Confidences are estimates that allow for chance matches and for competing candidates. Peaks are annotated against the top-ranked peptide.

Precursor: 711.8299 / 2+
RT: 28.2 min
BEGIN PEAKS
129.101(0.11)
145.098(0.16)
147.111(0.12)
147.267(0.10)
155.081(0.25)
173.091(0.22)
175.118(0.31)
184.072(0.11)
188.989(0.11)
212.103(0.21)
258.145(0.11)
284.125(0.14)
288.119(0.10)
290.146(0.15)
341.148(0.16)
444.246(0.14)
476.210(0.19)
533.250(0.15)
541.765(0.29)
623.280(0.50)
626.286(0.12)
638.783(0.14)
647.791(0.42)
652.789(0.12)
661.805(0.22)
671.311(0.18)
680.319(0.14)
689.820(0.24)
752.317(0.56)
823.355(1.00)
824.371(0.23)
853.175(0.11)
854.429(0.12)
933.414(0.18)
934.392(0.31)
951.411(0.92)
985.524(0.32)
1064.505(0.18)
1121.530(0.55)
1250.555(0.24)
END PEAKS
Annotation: a2 = 145.10; b2-H2O = 155.08; b2 = 173.09; y1 = 175.12; b3-H2O = 284.13; TEG internal = 288.12; y2 = 290.15; b4-H2O = 341.15; y4 = 476.21; y5 = 623.28; y6 = 752.32; y7 = 823.36; y8-H2O = 933.41; y8-NH3 = 934.39; y8 = 951.41; y9 = 1064.51; y10 = 1121.53; y11 = 1250.56
Ranking:
* ATEGLQAEFGEDR: 99%
PTMs: none
Matched intensity: 62%
Bond coverage: 10 of 12
Precursor neutral mass: 1421.645 Da
Order not shown by the fragments: A1-T2, G10-E11

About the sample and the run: The protease used was trypsin. Fragment spectra were generated by HCD and measured on Q Exactive HF.